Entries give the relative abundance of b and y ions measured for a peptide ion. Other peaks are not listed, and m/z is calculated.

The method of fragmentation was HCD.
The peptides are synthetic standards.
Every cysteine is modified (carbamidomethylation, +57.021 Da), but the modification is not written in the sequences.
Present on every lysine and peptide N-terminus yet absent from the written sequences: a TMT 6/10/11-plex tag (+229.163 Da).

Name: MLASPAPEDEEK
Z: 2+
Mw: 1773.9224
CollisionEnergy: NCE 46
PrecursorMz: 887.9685
peaks:
- [361.211, 100, "b1"]
- [376.276, 20, "y1"]
- [474.295, 58, "b2"]
- [505.318, 9, "y2"]
- [545.332, 31, "b3"]
- [632.364, 13, "b4"]
- [634.361, 9, "y3"]
- [749.388, 4, "y4"]
- [800.454, 1, "b6"]
- [878.430, 2, "y5"]
- [975.483, 6, "y6"]

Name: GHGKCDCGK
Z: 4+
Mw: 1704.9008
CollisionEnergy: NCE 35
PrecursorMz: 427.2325
peaks:
- [212.629, 29, "b2²⁺"]
- [241.140, 14, "b3²⁺"]
- [280.181, 12, "b4³⁺"]
- [287.192, 6, "b1"]
- [297.168, 5, "y3²⁺"]
- [333.525, 17, "b5³⁺"]
- [371.867, 100, "b6³⁺"]
- [376.276, 31, "y1"]
- [419.769, 35, "b4²⁺"]
- [424.251, 15, "b2"]
- [425.211, 10, "b7³⁺"]
- [433.297, 79, "y2"]
- [444.218, 5, "b8³⁺"]
- [481.272, 4, "b3"]
- [499.784, 5, "b5²⁺"]
- [557.297, 27, "b6²⁺"]
- [593.328, 35, "y3"]
- [613.325, 6, "y6²⁺"]
- [641.836, 10, "y7²⁺"]
- [708.355, 12, "y4"]
- [868.385, 5, "y5"]

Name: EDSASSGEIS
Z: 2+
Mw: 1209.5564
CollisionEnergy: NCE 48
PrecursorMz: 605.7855
peaks:
- [106.050, 4, "y1"]
- [219.134, 14, "y2"]
- [359.213, 33, "b1"]
- [474.240, 95, "b2"]
- [561.272, 100, "b3"]
- [632.309, 60, "b4"]
- [719.341, 37, "b5"]
- [806.373, 22, "b6"]
- [863.394, 37, "b7"]
- [992.437, 11, "b8"]